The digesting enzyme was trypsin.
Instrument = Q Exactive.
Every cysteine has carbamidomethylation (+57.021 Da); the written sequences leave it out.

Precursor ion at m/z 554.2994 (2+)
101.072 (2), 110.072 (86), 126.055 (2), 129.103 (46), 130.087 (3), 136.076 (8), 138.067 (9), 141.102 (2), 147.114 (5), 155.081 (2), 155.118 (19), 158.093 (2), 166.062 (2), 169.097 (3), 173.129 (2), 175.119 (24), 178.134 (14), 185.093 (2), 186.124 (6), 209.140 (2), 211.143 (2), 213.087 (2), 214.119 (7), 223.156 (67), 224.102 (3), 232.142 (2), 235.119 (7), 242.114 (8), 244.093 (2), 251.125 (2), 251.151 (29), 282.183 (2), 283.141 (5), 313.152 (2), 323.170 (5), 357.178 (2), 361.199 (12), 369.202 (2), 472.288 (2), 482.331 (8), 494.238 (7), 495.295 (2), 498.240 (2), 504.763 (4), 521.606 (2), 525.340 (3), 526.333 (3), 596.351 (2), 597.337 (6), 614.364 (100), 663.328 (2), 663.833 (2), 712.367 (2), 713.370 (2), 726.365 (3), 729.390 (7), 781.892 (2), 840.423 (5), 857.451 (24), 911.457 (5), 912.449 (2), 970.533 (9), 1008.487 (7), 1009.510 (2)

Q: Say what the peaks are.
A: y1 +R at 175.119; y6 at 614.364; y7 +D at 729.390; y8 +Q at 857.451; y9 +I at 970.533; b2 +HI at 251.151; b4 +QD at 494.238; y1-NH3 at 158.093; y6-H2O at 596.351; y6-NH3 at 597.337; y7-NH3 at 712.367; y8-NH3 at 840.423; b3-H2O at 361.199; a2 at 223.156; internal PA-CO at 141.102; internal PA at 169.097; internal DP-CO at 185.093; internal DP at 213.087; internal QD at 244.093; internal PAL at 282.183; internal IQD at 357.178; immonium Q at 101.072; immonium H at 110.072

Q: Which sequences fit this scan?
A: HIQDPALSAR
Posterior probability: 0.99